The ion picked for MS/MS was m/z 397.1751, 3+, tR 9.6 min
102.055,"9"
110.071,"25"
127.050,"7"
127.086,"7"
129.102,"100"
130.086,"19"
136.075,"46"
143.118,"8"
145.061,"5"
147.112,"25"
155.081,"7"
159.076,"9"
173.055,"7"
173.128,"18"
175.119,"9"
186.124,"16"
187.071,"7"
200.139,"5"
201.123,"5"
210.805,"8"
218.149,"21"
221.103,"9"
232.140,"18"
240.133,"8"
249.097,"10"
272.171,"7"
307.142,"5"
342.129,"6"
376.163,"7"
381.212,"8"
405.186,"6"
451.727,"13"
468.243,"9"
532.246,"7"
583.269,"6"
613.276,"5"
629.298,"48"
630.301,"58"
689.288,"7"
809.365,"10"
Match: DQHPEDSYAK - 99%
Modifications: none | Molecular formula: C50H72N14O20 | Mass error: -1.1 ppm | Share of listed intensity explained: 49% | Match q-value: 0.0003 | Observed mass: 1188.503 Da | Residues whose order the peaks leave open: D1-H3, P4-E5
Identified fragments: 147.112 is y1; 218.149 is y2; 381.212 is y3; 468.243 is y4; 583.269 is y5; 809.365 is y7; 405.186 is y7 2+; 129.102 is y1-H2O; 130.086 is y1-NH3; 200.139 is y2-H2O; 201.123 is y2-NH3; 342.129 is int. PED; 102.055 is immonium E; 110.071 is immonium H; 136.075 is immonium Y

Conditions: Source species: Actinia fragacea. The sample: material: nematocysts; extract: SDT buffer protein extract, trypsin digest. The digesting enzyme was trypsin. The instrument used was Q Exactive HF.